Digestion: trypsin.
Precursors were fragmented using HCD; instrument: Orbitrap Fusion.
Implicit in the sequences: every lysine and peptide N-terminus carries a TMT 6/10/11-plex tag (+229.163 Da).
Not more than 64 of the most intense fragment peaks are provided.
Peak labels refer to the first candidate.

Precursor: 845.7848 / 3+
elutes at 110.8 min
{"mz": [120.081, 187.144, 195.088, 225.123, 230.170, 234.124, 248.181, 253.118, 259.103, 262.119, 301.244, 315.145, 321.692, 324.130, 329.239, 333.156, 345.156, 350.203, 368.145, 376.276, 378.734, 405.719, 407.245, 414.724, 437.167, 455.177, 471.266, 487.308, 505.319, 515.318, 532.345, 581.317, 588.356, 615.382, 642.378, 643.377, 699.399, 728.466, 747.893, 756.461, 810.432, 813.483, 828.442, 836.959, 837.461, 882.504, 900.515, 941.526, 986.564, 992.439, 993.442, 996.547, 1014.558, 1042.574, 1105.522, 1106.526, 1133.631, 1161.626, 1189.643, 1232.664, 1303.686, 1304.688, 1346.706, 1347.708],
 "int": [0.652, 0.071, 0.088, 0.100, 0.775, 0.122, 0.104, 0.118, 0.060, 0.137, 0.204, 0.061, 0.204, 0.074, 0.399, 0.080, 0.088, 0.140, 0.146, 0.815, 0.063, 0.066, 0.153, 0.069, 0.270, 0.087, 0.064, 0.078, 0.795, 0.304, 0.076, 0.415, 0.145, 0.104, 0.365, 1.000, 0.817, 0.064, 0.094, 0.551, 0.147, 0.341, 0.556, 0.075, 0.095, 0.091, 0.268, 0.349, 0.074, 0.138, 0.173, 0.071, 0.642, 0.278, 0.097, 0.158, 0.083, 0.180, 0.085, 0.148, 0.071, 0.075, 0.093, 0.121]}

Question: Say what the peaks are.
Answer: 376.276 [y1 +K], 505.319 [y2 +E], 642.378 [y3 +H], 321.692 [y3(2+)], 699.399 [y4 +G], 350.203 [y4(2+)], 828.442 [y5 +E], 414.724 [y5(2+)], 941.526 [y6 +L], 471.266 [y6(2+)], 1042.574 [y7 +T], 1189.643 [y8 +F], 1303.686 [y9 +N], 329.239 [b1 +V], 515.318 [b2 +W], 643.377 [b3 +Q], 756.461 [b4 +L], 813.483 [b5 +G], 900.515 [b6 +S], 1014.558 [b7 +N], 1161.626 [b8 +F], 1232.664 [b9 +A], 1346.706 [b10 +N], 487.308 [y2-18], 810.432 [y5-18], 405.719 [y5-18(2+)], 882.504 [b6-18], 996.547 [b7-18], 301.244 [a1], 615.382 [a3], 728.466 [a4], 986.564 [a7], 1133.631 [a8], 195.088 [int GH], 234.124 [int NF-28], 259.103 [int GSN], 262.119 [int NF], 315.145 [int WQ], 324.130 [int EGH], 333.156 [int NFA], 120.081 [immonium F], 230.170 [cleaved tag], 1304.688 [y9 M+1], 1347.708 [b10 M+1]

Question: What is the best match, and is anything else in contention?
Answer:
1. VWQLGSNFANFTLEGHEK, 99%

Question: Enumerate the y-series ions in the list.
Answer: y1, y2, y3, y4, y5, y6, y7, y8 and y9.

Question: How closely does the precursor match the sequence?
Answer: Using the theoretical m/z of 845.7847, one obtains an error of +0.1 ppm.

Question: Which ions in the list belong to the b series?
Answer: b1, b2, b3, b4, b5, b6, b7, b8, b9 and b10.

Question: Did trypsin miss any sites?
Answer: The peptide contains none.